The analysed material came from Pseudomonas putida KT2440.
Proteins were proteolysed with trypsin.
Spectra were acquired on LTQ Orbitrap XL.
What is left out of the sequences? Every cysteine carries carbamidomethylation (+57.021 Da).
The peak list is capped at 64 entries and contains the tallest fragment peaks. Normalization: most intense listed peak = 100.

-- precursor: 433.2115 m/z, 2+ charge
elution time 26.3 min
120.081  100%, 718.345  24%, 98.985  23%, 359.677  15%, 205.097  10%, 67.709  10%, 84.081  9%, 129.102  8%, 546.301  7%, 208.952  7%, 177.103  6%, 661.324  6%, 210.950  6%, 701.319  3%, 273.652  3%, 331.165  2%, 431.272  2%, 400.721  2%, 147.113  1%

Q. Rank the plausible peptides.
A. {"FGDDRQK": 0.99}

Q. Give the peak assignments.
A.
147.11,y1
431.27,y3
546.30,y4
273.65,y4²⁺
661.32,y5
331.17,y5²⁺
718.35,y6
359.68,y6²⁺
205.10,b2
129.10,y1-H2O
701.32,y6-NH3
177.10,a2
84.08,imm(K-NH3)
120.08,imm(F)

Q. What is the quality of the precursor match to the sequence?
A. Calculated m/z 433.2118 implies an error of -0.6 ppm.